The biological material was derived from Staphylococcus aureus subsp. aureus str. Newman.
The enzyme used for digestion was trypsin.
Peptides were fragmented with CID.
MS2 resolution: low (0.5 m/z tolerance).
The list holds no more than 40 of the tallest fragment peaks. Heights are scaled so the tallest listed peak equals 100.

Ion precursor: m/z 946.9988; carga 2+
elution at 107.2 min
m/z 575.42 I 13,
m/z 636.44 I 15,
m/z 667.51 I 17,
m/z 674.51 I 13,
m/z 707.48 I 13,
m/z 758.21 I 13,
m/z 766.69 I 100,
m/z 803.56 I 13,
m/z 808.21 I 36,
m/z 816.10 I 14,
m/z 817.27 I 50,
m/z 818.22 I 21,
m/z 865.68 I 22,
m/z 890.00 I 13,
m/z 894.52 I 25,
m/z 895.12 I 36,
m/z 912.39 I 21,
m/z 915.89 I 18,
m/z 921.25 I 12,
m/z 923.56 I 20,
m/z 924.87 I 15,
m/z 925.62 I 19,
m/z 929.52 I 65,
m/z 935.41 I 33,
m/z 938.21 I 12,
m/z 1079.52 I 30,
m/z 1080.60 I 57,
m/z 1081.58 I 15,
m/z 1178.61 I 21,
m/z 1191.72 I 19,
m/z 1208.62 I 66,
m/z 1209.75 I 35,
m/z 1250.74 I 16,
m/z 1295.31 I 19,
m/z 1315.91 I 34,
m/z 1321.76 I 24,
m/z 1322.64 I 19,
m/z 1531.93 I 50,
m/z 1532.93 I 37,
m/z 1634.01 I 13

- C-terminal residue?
  K, lysine.

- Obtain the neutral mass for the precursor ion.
  Take the m/z, subtract 1.00728, multiply what remains by 2, and you get 1891.983 Da.

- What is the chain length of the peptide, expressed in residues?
  Residues: 16.

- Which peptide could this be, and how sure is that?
  YPTPLIQMNQATQFIK
Match confidence: very high

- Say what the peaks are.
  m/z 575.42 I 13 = none,
m/z 636.44 I 15 = y5,
m/z 667.51 I 17 = b6-H2O,
m/z 674.51 I 13 = none,
m/z 707.48 I 13 = y6,
m/z 758.21 I 13 = none,
m/z 766.69 I 100 = y13^2,
m/z 803.56 I 13 = none,
m/z 808.21 I 36 = none,
m/z 816.10 I 14 = none,
m/z 817.27 I 50 = y14^2,
m/z 818.22 I 21 = none,
m/z 865.68 I 22 = y15^2,
m/z 890.00 I 13 = none,
m/z 894.52 I 25 = none,
m/z 895.12 I 36 = none,
m/z 912.39 I 21 = none,
m/z 915.89 I 18 = none,
m/z 921.25 I 12 = none,
m/z 923.56 I 20 = none,
m/z 924.87 I 15 = none,
m/z 925.62 I 19 = none,
m/z 929.52 I 65 = none,
m/z 935.41 I 33 = none,
m/z 938.21 I 12 = prec-H2O^2,
m/z 1079.52 I 30 = none,
m/z 1080.60 I 57 = y9,
m/z 1081.58 I 15 = y9 M+1,
m/z 1178.61 I 21 = none,
m/z 1191.72 I 19 = y10-NH3,
m/z 1208.62 I 66 = y10,
m/z 1209.75 I 35 = y10 M+1,
m/z 1250.74 I 16 = none,
m/z 1295.31 I 19 = none,
m/z 1315.91 I 34 = none,
m/z 1321.76 I 24 = y11,
m/z 1322.64 I 19 = y11 M+1,
m/z 1531.93 I 50 = y13,
m/z 1532.93 I 37 = y13 M+1,
m/z 1634.01 I 13 = b14

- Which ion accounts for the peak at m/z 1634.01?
  That's b14 at m/z 1634.01, in other words the first 14 residues (YPTPLIQMNQATQF), charge 1+.

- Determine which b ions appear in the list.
  b14.

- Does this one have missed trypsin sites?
  The peptide contains none.

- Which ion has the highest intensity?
  The ion y13^2 accounts for m/z 766.69: the last 13 residues (PLIQMNQATQFIK), charge 2+.